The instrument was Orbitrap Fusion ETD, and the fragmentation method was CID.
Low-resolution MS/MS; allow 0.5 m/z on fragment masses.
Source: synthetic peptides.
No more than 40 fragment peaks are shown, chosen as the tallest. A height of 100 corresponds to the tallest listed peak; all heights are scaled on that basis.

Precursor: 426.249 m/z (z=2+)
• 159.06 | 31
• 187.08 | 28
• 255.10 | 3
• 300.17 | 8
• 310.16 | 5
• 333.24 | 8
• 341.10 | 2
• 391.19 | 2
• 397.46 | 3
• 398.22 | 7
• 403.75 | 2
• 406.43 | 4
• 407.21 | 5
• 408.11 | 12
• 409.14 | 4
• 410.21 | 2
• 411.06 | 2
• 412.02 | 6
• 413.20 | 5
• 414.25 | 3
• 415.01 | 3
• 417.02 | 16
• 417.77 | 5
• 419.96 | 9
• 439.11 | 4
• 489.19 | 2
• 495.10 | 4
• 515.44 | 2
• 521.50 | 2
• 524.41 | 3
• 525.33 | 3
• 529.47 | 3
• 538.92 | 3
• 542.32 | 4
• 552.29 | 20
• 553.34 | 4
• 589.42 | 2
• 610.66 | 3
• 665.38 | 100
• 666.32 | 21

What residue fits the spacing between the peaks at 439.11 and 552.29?
Here the gap is 113.18, a match for leucine or isoleucine (L/I) with its residue mass of 113.08.

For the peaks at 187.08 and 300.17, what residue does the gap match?
The difference is 113.09, which corresponds to leucine or isoleucine (L/I), residue mass 113.08.

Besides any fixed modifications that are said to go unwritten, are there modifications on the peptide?
No.

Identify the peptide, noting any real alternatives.
SVIIEYK
Match confidence: 0.99

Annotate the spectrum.
310.16  y2+
439.11  y3+
552.29  y4+
665.38  y5+
187.08  b2+
300.17  b3+
542.32  b5+
159.06  a2+
417.02  precursor-H2O++
553.34  y4+ iso1
666.32  y5+ iso1

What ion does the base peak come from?
What appears at m/z 665.38 is y5+, namely the last 5 residues (IIEYK), charge 1+.